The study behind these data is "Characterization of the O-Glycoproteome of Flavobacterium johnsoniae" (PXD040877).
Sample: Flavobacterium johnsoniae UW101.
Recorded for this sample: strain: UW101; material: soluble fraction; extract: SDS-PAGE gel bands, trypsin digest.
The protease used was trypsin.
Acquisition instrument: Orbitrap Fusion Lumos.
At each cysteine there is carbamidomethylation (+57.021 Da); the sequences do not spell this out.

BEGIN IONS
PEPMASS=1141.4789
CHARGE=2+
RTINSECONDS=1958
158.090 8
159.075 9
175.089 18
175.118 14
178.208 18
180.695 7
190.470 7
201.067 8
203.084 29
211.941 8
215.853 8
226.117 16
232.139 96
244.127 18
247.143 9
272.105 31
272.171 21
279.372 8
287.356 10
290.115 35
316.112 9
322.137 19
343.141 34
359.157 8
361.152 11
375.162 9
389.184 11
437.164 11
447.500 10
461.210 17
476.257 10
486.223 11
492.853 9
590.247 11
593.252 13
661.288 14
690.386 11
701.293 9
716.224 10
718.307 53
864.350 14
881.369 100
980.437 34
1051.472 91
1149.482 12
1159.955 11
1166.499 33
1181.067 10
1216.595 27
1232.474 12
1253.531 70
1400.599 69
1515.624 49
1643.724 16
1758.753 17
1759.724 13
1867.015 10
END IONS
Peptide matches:
#1 AMSAYDKDFSDAVYGAENDGR: almost certain
Modified residues: none | Theoretical neutral mass: 2280.9593 Da | Error: -7.0 ppm | Intensity explained: 76% | Bond coverage: 18 of 20 | Residues whose order the peaks leave open: A1-M2, N18-D19
What each peak is:
y1 175.118
y2 232.139
y4 461.210
y5 590.247
y6 661.288
y7 718.307
y8 881.369
y9 980.437
y10 1051.472
y11 1166.499
y12 1253.531
y13 1400.599
y14 1515.624
y15 1643.724
y16 1758.753
b2 203.084
b3 290.115
b4 361.152
b13++ 701.293
y1-NH3 158.090
y11-NH3 1149.482
b3-H2O 272.105
b4-H2O 343.141
b8-H2O 864.350
a2 175.089
SA internal 159.075
DK internal 244.127
SAY internal 322.137
DKD internal 359.157
SAYD internal 437.164